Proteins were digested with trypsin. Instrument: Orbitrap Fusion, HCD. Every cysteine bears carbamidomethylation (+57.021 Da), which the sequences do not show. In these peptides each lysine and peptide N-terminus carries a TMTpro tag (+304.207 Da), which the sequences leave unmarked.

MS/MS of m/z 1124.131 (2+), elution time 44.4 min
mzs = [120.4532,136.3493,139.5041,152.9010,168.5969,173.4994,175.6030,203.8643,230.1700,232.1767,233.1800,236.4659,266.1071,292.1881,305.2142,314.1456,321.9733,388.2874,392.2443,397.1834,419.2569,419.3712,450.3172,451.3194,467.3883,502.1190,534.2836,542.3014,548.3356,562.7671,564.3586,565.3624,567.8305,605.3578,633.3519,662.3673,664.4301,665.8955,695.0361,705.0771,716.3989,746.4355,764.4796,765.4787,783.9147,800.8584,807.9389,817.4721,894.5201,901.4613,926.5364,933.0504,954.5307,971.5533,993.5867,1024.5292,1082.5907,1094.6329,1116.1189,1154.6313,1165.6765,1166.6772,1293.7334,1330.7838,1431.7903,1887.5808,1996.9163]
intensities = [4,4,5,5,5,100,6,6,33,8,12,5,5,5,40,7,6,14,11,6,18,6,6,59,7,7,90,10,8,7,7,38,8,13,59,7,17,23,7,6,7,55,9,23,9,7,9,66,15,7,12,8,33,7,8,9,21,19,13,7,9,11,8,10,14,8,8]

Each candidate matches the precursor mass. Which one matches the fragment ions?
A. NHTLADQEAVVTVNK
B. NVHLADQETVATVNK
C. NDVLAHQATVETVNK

(C)
Ion matches (b and y): 5 for A, 9 for B and 16 for C.

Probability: 0.99
Matched peaks:
| m/z | ion |
|---|---|
| 305.2142 | whole tag |
| 419.2569 | b1 |
| 451.3194 | y1 |
| 534.2836 | b2 |
| 548.3356 | y2-NH3 |
| 565.3624 | y2 |
| 605.3578 | a3 |
| 633.3519 | b3 |
| 664.4301 | y3 |
| 746.4355 | b4 |
| 765.4787 | y4 |
| 817.4721 | b5 |
| 894.5201 | y5 |
| 926.5364 | a6 |
| 954.5307 | b6 |
| 993.5867 | y6 |
| 1082.5907 | b7 |
| 1094.6329 | y7 |
| 1165.6765 | y8 |
| 1166.6772 | y8+i |
| 1293.7334 | y9 |